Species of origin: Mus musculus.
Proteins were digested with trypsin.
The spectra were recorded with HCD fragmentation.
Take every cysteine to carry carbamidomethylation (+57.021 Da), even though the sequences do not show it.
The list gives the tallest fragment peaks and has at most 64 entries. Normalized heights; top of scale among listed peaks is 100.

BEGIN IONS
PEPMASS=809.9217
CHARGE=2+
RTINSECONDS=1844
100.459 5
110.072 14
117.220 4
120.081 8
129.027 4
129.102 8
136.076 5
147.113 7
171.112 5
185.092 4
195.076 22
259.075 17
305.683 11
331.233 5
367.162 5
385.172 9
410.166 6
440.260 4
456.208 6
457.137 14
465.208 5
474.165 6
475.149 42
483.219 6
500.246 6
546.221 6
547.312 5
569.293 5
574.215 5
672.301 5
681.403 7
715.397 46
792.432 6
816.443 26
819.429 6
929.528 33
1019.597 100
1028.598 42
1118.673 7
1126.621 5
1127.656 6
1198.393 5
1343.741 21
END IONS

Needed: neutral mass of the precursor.
First m/z − 1.00728, then × 2: 1617.829 Da.

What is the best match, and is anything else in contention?
QM[+15.9949]TDVVLTPATDALK (confidence 99%)

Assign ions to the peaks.
129.102,y1-H2O
147.113,y1
259.075,b2-NH3
331.233,y3
385.172,PATD internal
456.208,PATDA internal
474.165,b4-H2O
475.149,b4-NH3
547.312,y5
569.293,PATDAL internal
574.215,b5-NH3
672.301,b6-H2O
715.397,y7
816.443,y8
929.528,y9
1028.598,y10
1127.656,y11
1343.741,y13

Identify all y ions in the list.
y1, y3, y5, y7, y8, y9, y10, y11 and y13.

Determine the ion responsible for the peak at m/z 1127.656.
m/z: 1127.656 | Ion: y11 | Description: the last 11 residues (VVLTPATDALK), charge 1+